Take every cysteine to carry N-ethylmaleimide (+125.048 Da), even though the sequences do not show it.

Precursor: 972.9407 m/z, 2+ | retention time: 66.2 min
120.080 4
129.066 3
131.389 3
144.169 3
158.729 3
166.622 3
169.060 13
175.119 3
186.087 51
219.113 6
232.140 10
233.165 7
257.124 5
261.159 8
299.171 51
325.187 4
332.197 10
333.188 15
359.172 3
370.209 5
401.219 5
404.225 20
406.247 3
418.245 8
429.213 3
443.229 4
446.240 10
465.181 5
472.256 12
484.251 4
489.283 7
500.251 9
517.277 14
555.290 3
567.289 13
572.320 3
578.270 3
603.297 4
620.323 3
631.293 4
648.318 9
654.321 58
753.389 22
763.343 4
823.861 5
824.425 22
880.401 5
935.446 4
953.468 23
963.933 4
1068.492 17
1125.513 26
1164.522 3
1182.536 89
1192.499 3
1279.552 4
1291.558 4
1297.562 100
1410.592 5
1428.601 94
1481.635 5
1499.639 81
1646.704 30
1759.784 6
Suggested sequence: GQLFAMDGGDEAVSYATGR
Reliability: high
Modified residues: none | Formula: C82H125N23O30S | Precursor error: -0.8 ppm
Peak annotations: Imm-F at 120.080, b2-NH3+ at 169.060, y1+ at 175.119, b2+ at 186.087, int(FA) at 219.113, y2+ at 232.140, int(LF-CO) at 233.165, int(LF) at 261.159, b3+ at 299.171, int(LFA) at 332.197, y3+ at 333.188, y4+ at 404.225, a4+ at 418.245, b4-NH3+ at 429.213, b4+ at 446.240, int(FAMD) at 465.181, a5+ at 489.283, b5-NH3+ at 500.251, b5+ at 517.277, y5+ at 567.289, a6+ at 620.323, b6-NH3+ at 631.293, b6+ at 648.318, y6+ at 654.321, y7+ at 753.389, b7+ at 763.343, y16++ at 823.861, y8+ at 824.425, y17++ at 880.401, y9+ at 953.468, p-H2O++ at 963.933, y10+ at 1068.492, y11+ at 1125.513, y12-H2O+ at 1164.522, y12+ at 1182.536, b12+ at 1192.499, y13-H2O+ at 1279.552, b13+ at 1291.558, y13+ at 1297.562, y14-H2O+ at 1410.592, y14+ at 1428.601, y15-H2O+ at 1481.635, y15+ at 1499.639, y16+ at 1646.704, y17+ at 1759.784

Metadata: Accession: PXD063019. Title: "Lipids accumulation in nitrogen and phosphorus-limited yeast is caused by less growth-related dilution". Species in the dataset: Yarrowia lipolytica and Rhodotorula toruloides. Conditions of this sample: strain: IFO0880; material: cells; method: label-free data-dependent acquisition, Orbitrap Fusion Lumos. Digestion was done with trypsin. Fragmentation by HCD.